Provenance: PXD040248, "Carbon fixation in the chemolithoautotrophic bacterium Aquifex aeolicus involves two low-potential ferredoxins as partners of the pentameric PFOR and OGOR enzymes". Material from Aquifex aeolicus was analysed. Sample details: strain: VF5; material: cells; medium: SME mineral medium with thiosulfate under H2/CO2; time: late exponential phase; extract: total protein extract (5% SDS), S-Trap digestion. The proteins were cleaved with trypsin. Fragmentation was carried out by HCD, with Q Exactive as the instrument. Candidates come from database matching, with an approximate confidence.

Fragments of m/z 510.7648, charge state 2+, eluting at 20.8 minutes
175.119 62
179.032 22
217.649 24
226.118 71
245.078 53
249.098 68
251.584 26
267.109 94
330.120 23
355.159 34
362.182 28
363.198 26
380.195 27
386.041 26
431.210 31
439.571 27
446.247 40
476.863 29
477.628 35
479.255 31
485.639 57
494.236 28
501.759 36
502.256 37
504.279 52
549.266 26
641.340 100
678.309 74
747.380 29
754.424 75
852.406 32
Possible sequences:
1) EHLHTLDR (0.99)
PTMs: none
Calculated monoisotopic mass: 1019.5148 Da
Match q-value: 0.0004
Protein: Protein translocase subunit SecA (secA, O67718)
Location: 866-873
Species: Aquifex aeolicus
Identified fragments:
175.119 → y1
504.279 → y4
641.340 → y5
754.424 → y6
446.247 → y7^2+
267.109 → b2
380.195 → b3
249.098 → b2-H2O
362.182 → b3-H2O
501.759 → prec-H2O^2+
502.256 → prec-NH3^2+